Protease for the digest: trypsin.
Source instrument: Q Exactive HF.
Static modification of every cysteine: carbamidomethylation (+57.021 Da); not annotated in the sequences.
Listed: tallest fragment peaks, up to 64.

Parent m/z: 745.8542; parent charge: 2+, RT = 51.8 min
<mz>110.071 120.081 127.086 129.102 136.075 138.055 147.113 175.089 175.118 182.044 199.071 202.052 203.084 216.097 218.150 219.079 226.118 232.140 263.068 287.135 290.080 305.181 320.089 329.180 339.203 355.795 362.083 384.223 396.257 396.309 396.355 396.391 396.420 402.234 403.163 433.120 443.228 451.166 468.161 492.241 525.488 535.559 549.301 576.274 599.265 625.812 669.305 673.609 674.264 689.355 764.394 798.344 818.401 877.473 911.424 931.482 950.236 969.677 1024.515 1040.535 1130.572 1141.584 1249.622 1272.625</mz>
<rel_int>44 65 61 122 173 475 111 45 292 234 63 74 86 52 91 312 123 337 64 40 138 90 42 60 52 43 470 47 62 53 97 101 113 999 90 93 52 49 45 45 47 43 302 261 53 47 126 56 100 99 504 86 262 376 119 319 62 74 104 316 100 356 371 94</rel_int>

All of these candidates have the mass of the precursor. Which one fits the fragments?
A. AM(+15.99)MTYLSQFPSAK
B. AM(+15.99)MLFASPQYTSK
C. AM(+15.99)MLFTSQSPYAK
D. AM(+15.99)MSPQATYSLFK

Chosen: A (AM(+15.99)MTYLSQFPSAK).

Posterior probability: 98%
Identified fragments:
y4 402.234
y7 764.394
y8 877.473
y10 1141.584
y9 1040.535
b2 219.079
y5 549.301
Imm-Y 136.075
y1-H2O 129.102
y1 147.113
y11 1272.625
y2 218.150
y3 305.181
Imm-F 120.081
internal LSQ 329.180
b4 451.166
y4-H2O 384.223
internal YLSQ 492.241